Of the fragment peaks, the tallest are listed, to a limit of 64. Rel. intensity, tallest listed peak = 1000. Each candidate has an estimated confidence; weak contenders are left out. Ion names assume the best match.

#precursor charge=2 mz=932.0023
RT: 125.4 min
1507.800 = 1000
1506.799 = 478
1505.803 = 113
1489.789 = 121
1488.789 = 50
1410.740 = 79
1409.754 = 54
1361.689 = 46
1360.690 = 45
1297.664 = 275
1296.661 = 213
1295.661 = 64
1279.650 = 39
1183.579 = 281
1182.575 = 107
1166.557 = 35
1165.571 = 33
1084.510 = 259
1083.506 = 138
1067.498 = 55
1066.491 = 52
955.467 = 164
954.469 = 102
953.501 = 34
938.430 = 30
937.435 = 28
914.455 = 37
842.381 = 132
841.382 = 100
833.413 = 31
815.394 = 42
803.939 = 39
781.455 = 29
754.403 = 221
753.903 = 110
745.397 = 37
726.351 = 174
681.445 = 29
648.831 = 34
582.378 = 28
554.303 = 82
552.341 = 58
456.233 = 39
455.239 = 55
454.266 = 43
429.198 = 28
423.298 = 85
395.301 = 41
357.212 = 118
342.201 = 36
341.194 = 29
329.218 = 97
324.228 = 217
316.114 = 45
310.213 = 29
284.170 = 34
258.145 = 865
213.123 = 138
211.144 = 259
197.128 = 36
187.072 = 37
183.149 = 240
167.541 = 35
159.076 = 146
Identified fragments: 1183.579: y11, 1296.661: y12 +L, 648.831: y12^2+, 1409.754: y13 +I, 1506.799: y14 +P, 753.903: y14^2+, 357.212: b3 +KDI, 454.266: b4 +P, 1165.571: y11-H2O, 1166.557: y11-NH3, 1279.650: y12-NH3, 1488.789: y14-H2O, 1489.789: y14-NH3, 745.397: y14-NH3^2+, 329.218: a3, 324.228: internal IPI, 1297.664: y12 isotope
Peptide: KDIPILTMGFTEAEAVK (0.90)
Theoretical neutral mass: 1861.9859 Da; Bonds covered: 4 of 16; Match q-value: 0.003; Measured neutral mass: 1861.990 Da; Residues whose order the peaks leave open: K1-I3, T7-K17

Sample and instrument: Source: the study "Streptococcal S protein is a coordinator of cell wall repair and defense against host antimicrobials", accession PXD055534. The analysed material came from Streptococcus pneumoniae D39. The study examines how the conserved streptococcal S protein (Ess) coordinates cell wall repair and modification in Streptococcus pneumoniae. Proteins interacting with the S protein were identified by GFP-Trap pull-down of a GFP-Ess fusion strain compared with a strain expressing GFP alone as a negative control, followed by LC-MS/MS. Conditions of this sample: strain: D39; material: cell lysate; medium: C+Y medium; time: exponential phase (OD600 0.2); extract: GFP-Trap pull-down. The sample was digested using trypsin. Instrument used: Orbitrap Exploris 480.